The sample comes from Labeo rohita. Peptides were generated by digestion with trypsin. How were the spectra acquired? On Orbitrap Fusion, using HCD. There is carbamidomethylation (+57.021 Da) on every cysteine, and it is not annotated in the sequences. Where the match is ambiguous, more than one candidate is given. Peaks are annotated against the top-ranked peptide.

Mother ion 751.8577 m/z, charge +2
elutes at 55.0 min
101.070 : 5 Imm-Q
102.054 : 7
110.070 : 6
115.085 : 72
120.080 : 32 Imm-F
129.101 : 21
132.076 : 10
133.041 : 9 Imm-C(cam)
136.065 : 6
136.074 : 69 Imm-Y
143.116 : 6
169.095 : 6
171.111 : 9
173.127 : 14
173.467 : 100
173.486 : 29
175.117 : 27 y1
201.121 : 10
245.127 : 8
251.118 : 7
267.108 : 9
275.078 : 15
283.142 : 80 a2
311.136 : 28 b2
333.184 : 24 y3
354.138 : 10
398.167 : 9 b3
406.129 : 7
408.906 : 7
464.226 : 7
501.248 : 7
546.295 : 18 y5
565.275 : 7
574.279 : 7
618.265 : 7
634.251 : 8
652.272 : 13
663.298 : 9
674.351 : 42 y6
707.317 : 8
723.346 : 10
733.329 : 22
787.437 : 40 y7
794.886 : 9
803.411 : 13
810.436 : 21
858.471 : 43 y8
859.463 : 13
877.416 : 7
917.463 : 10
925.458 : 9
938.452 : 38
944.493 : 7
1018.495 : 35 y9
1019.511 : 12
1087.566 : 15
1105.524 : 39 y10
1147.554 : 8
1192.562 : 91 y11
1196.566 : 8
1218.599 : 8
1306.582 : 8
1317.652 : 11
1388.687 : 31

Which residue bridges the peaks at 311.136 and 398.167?
The observed gap, 87.031, agrees with the residue mass of serine (S), 87.032.

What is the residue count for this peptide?
13 residues long.

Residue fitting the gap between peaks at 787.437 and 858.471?
The match is alanine (A): gap 71.034, residue mass 71.037.

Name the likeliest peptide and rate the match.
YFSSCALQNVSAR, 99%

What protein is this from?
Dehydrogenase reductase SDR family member 13-like protein (ROHU_011870, A0A498LHI3), residues 488 to 500 (shared; other genes: 2).

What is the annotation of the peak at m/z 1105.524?
m/z: 1105.524 | Ion: y10 | Description: the last 10 residues (SCALQNVSAR), charge 1+